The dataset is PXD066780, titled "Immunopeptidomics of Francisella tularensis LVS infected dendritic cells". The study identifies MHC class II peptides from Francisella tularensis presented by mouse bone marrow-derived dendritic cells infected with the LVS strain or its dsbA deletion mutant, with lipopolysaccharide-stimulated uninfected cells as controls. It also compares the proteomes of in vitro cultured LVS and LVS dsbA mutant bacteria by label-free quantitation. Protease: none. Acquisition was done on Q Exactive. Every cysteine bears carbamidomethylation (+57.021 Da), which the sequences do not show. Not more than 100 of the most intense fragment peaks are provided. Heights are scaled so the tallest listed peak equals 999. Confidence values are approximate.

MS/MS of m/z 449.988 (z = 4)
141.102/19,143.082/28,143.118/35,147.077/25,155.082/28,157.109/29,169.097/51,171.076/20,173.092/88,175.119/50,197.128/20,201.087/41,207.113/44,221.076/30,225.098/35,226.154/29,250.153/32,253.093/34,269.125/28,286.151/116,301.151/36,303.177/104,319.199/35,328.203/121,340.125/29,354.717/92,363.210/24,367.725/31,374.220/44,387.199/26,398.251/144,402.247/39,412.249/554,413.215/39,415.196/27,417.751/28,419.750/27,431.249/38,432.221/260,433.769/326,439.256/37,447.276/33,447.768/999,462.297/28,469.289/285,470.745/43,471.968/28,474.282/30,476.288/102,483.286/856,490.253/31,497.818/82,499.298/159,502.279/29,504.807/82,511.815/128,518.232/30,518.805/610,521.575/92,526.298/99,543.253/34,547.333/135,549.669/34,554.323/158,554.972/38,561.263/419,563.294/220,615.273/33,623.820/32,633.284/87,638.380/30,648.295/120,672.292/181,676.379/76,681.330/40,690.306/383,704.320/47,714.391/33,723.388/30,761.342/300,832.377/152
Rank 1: RRAVATPAAAAAEEERQ - near certain, 99%
Chemical formula: C73H125N27O26 | Monoisotopic mass: 1795.9289 Da | Bond coverage: 11 of 16 | Protein match: Large neutral amino acids transporter small subunit 1 (Slc7a5, Q9Z127) | Protein positions: 8-24 | Species: Mus musculus | Precursor neutral mass: 1795.923 Da
Annotation:
147.077  y1 +Q
303.177  y2 +R
432.221  y3 +E
561.263  y4 +E
690.306  y5 +E
761.342  y6 +A
832.377  y7 +A
157.109  b2++ +RR
328.203  b6++
412.249  b8++ +PA
447.768  b9++ +A
483.286  b10++ +A
518.805  b11++ +A
554.323  b12++ +A
286.151  y2-NH3
415.196  y3-NH3
543.253  y4-H2O
672.292  y5-H2O
638.380  b6-NH3
319.199  b6-H2O++
367.725  b7-H2O++
439.256  b9-NH3++
474.282  b10-H2O++
141.102  PA-CO internal
143.082  AA internal
155.082  AT-H2O internal
169.097  PA internal
173.092  AT internal
201.087  AE internal
398.251  RAVA internal